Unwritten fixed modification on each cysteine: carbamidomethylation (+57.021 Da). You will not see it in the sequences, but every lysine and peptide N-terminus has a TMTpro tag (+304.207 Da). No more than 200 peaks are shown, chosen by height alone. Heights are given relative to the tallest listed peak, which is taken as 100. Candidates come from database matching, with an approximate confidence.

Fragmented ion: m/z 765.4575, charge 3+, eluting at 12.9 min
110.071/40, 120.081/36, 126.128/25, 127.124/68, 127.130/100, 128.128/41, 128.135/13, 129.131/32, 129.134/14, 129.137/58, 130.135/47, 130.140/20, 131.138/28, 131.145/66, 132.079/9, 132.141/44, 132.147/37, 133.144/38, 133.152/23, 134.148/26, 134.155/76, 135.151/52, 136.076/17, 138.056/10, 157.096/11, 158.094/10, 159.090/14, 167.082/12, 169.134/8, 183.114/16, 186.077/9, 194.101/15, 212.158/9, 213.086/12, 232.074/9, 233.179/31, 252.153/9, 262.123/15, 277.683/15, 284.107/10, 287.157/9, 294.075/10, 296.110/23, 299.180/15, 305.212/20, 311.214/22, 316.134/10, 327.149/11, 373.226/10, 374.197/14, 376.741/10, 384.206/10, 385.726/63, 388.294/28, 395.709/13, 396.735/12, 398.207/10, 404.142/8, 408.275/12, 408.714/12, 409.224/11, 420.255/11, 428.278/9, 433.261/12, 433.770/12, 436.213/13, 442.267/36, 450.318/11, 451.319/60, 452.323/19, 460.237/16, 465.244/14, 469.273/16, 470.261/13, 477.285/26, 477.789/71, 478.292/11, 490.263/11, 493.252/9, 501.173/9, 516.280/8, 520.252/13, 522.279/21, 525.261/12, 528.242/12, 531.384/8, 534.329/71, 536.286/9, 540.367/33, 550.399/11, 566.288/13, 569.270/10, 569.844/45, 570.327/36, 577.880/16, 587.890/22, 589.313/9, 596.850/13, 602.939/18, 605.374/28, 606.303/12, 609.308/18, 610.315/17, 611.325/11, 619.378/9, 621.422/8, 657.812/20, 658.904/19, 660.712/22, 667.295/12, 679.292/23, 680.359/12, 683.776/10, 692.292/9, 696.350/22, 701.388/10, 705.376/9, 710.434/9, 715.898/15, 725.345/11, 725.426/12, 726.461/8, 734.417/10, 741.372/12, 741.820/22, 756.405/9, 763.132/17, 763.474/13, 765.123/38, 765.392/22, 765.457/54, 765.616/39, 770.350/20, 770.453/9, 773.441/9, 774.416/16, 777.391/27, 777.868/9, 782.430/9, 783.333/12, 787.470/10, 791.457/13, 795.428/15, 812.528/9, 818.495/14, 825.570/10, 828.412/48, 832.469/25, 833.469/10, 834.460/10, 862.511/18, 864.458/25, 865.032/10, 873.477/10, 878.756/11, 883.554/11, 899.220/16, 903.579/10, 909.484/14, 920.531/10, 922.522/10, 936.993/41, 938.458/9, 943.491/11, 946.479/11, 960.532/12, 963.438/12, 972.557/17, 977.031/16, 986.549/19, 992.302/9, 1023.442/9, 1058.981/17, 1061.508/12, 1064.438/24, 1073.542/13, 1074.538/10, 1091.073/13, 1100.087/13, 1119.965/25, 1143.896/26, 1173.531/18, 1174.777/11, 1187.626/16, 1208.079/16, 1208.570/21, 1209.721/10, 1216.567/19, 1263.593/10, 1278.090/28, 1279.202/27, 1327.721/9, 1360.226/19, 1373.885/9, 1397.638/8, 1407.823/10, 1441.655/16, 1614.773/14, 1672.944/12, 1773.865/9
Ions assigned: 451.32 is y(1), 873.48 is y(4), 972.56 is y(5), 770.45 is b(4), 385.73 is b(4)^2, 442.27 is b(5)^2, 477.79 is b(6)^2, 534.33 is b(7)^2, 569.84 is b(8)^2, 1209.72 is b(9), 605.37 is b(9)^2, 922.52 is b(14)^2, 570.33 is y(7)-17^2, 433.26 is b(5)-18^2, 469.27 is b(6)-17^2, 596.85 is b(9)-17^2, 864.46 is b(13)-17^2, 765.46 is p^3, 110.07 is immonium H, 136.08 is immonium Y, 305.21 is tag ion, 126.13 is reporter, 127.12 is reporter, 127.13 is reporter, 128.13 is reporter, 128.14 is reporter, 129.13 is reporter, 129.13 is reporter, 129.14 is reporter, 130.14 is reporter, 130.14 is reporter, 131.14 is reporter, 131.15 is reporter, 132.14 is reporter, 132.15 is reporter, 133.14 is reporter, 133.15 is reporter, 134.15 is reporter, 134.16 is reporter, 135.15 is reporter, 452.32 is y(1) 13C, 478.29 is b(6)^2 13C
Plausible peptides: {"LHNTIALAALVYCVK": "very high"}
PTMs: only the fixed ones | Chemical formula: C93[13C]14H178N22[15N]4O26S | Precursor error: +1.3 ppm | Explained intensity: 40% | Bond coverage: 9 of 14 | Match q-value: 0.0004 | Precursor neutral mass: 2293.351 Da | Residues the ladder does not order: L1-T4, Y12-V14

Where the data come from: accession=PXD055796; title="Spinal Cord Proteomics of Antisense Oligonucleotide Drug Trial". This sample is of Homo sapiens origin. Urea lysis, LysC/trypsin digestion, HLB desalting, TMT labelling with a pooled internal standard per batch, high-pH reversed-phase offline fractionation, nano C18 180-min gradient, data-dependent HCD MS/MS on Orbitrap Astral. Digestion: trypsin. Fragment spectra were generated by HCD and measured on Orbitrap Astral.